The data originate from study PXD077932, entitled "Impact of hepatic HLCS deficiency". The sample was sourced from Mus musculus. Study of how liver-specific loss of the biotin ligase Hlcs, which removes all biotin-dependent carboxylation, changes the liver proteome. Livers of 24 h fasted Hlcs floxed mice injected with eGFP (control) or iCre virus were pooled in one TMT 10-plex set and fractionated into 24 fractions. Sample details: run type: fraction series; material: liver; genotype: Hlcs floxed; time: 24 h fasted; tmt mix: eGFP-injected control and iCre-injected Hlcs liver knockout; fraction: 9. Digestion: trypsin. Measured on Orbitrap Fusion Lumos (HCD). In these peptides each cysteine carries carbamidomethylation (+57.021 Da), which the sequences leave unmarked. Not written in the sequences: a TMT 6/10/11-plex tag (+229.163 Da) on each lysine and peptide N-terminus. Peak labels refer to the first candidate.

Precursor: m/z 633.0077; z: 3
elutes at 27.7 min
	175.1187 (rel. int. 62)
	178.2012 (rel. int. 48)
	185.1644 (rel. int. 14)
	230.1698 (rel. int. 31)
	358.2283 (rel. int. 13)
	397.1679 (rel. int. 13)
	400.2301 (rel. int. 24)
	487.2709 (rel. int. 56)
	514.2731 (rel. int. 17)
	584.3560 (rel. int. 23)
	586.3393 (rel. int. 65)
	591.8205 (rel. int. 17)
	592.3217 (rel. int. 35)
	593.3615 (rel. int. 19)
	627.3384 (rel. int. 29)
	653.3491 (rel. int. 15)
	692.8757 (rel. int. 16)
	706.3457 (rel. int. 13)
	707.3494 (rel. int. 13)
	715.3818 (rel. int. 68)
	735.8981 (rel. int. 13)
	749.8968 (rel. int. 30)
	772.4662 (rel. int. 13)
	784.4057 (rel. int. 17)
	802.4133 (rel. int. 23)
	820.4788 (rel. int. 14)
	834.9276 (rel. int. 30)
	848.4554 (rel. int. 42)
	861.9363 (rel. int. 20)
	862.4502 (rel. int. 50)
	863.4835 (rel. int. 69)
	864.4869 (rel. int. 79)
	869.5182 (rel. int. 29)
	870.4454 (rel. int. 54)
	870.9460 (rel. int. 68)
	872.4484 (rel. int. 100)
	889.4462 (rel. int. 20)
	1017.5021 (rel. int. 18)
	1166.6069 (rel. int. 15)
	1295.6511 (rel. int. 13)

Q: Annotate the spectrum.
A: 175.1187 = y1 +R, 400.2301 = y3 +PQ, 514.2731 = y4 +N, 591.8205 = y10²⁺, 358.2283 = b2 +GA, 487.2709 = b3 +E, 586.3393 = b4 +V, 715.3818 = b5 +E, 802.4133 = b6 +S, 889.4462 = b7 +S, 1017.5021 = b8 +Q, 653.3491 = y5-NH3, 863.4835 = y7-NH3, 784.4057 = b6-H2O, 230.1698 = whole tag

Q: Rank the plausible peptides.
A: GAEVESSQPLRNPQR (confidence 0.99)